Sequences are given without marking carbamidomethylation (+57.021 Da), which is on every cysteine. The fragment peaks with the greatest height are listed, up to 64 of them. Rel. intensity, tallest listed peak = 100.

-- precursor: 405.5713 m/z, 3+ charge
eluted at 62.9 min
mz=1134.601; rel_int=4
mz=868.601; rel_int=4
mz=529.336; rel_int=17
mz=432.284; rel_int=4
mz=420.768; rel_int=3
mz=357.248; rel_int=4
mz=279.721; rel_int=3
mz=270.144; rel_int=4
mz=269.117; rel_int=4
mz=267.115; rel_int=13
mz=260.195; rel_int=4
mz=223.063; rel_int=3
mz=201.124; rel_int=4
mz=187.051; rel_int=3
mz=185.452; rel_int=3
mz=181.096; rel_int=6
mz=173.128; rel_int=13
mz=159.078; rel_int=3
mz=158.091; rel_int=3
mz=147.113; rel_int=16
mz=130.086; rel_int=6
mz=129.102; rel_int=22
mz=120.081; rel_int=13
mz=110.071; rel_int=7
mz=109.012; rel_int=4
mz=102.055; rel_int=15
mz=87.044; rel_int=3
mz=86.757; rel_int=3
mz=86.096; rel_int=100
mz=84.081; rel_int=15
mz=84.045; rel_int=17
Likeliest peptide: TGVSIEVPTALK - uncertain; TGVSIEVPTAIK - outside chance
Mass alone cannot separate the I and L versions.
Observed mass: 1213.692 Da
Fragment matches (first sequence):
86.096 imm. L/I
129.102 y1-H2O
529.336 y5
84.045 imm. E-H2O
147.113 y1
84.081 imm. K-NH3
102.055 imm. E
173.128 int. SI-CO
130.086 y1-NH3
260.195 y2
201.124 int. SI
270.144 int. PTA
432.284 y4
159.078 b2

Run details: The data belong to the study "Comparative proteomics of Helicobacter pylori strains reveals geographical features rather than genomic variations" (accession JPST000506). The protease here was trypsin.